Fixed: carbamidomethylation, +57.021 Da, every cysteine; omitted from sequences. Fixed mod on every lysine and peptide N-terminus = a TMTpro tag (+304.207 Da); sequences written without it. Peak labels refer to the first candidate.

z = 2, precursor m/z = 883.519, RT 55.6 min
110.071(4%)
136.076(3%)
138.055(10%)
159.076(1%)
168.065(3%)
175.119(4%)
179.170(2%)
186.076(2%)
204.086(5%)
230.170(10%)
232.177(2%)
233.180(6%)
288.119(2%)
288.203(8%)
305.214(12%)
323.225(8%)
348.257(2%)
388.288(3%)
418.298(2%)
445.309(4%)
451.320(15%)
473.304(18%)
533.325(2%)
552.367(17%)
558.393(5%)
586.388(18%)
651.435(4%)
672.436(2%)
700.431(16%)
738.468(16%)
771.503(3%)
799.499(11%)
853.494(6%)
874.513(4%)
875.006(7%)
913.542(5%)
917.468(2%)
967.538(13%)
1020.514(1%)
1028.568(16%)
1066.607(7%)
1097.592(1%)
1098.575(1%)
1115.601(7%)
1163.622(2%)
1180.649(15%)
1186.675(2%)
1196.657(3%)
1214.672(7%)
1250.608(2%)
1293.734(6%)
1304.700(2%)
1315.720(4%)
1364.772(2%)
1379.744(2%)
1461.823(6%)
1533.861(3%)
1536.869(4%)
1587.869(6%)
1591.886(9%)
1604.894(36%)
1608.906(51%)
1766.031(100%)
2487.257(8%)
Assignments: y1 451.320 | y2 552.367 | y3 651.435 | y4 738.468 | y5 853.494 | y6 967.538 | y7 1066.607 | y8 1180.649 | y9 1293.734 | y10 1364.772 | b2 473.304 | b3 586.388 | b4 700.431 | b5 799.499 | b6 913.542 | b7 1028.568 | b8 1115.601 | b9 1214.672 | b10 1315.720 | y8-NH3 1163.622 | b8-H2O 1097.592 | b8-NH3 1098.575 | b9-H2O 1196.657 | a2 445.309 | a3 558.393 | a4 672.436 | a5 771.503 | a9 1186.675 | prec-H2O(2+) 874.513 | prec-NH3(2+) 875.006 | prec 1766.031 | whole tag 305.214
Proposed peptides: {"PAINVNDSVTK": "99%"}
Modified residues: only the fixed ones; Chemical formula: C65[13C]14H134N16[15N]4O24; Matched intensity: 62%; Bonds covered: 10 of 10; Protein match: Adenosylhomocysteinase (Ahcy, P10760); Neutral mass: 1765.023 Da; Peptide ends: one end was not made by the enzyme

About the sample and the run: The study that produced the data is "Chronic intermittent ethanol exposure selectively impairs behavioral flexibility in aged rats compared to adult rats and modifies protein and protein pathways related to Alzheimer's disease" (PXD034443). The sample was prepared from Rattus norvegicus. Experimental condition: material: hippocampus; time: aged (70 weeks old at start); tmt mix: ethanol gavage and water gavage rats; fraction: 17. Cleaved with trypsin. Instrument | Q Exactive HF.